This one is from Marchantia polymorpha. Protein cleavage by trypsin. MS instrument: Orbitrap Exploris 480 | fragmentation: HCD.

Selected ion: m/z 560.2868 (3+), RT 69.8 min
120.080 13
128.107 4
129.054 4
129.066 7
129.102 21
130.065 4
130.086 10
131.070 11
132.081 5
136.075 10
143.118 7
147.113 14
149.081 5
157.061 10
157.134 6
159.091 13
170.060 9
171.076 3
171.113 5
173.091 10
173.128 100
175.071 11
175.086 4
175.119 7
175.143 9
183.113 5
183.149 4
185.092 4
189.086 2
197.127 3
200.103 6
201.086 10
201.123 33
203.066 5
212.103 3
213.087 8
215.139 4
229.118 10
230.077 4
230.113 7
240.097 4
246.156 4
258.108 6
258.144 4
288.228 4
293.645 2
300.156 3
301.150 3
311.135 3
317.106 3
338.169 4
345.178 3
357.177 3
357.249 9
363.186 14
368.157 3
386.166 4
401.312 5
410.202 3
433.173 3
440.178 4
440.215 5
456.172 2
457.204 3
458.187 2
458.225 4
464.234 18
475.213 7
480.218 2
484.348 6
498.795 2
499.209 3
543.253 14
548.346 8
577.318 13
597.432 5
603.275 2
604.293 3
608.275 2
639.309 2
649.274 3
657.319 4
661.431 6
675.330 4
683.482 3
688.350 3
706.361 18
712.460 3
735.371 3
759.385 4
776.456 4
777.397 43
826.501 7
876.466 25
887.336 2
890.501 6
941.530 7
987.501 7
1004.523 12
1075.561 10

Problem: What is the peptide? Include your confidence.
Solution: SISSTQAQVAELTSEK
Match confidence: very high
Competing matches: none in contention

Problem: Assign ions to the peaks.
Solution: 147.113 (y1); 363.186 (y3); 464.234 (y4); 577.318 (y5); 706.361 (y6); 777.397 (y7); 876.466 (y8); 1004.523 (y9); 1075.561 (y10); 201.123 (b2); 604.293 (b6); 675.330 (b7); 129.102 (y1-H2O); 130.086 (y1-NH3); 258.144 (y2-H2O); 345.178 (y3-H2O); 173.091 (y3-H2O++); 688.350 (y6-H2O); 759.385 (y7-H2O); 987.501 (y9-NH3); 183.113 (b2-H2O); 357.177 (b4-H2O); 458.225 (b5-H2O); 657.319 (b7-H2O); 173.128 (a2); 143.118 (internal VA-CO); 157.061 (internal SS-H2O); 171.076 (internal ST-H2O); 171.113 (internal VA); 175.071 (internal SS); 189.086 (internal ST); 197.127 (internal LT-H2O); 200.103 (internal QA); 201.086 (internal AE); 212.103 (internal TQ-H2O); 215.139 (internal LT); 230.113 (internal TQ); 300.156 (internal VAE); 301.150 (internal TQA)

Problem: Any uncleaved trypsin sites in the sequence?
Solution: No.